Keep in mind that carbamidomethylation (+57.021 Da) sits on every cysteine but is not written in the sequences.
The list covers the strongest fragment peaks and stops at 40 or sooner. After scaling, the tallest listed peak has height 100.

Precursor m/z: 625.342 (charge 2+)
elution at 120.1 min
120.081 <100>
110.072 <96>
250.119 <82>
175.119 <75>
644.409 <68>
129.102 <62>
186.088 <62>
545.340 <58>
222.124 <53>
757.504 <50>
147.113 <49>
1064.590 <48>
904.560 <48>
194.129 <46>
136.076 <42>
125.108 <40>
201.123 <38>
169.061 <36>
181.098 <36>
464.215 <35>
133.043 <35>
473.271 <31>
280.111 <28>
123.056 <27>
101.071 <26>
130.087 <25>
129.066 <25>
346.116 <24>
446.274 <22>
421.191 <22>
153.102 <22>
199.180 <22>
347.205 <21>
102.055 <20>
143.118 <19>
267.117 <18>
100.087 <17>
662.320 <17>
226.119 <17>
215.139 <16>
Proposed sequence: GQCFLVVVATR 99%
Share of listed intensity explained: 44%
Bonds covered: 8 of 10
Observed mass: 1248.669 Da
What each peak is:
101.07 → immonium Q
120.08 → immonium F
133.04 → immonium C(cam)
169.06 → b2-NH3
175.12 → y1
186.09 → b2
346.12 → b3
347.21 → y3
421.19 → int(CFL)
446.27 → y4
545.34 → y5
644.41 → y6
757.50 → y7
904.56 → y8
1064.59 → y9

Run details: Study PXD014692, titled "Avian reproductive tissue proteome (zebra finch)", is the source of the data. The sample was obtained from Taeniopygia guttata. The sample: run type: fraction series; extract: RIPA buffer protein extract, SDS-PAGE in-gel tryptic digest. The proteins underwent trypsin digestion. Instrument: Q Exactive; fragmentation: HCD.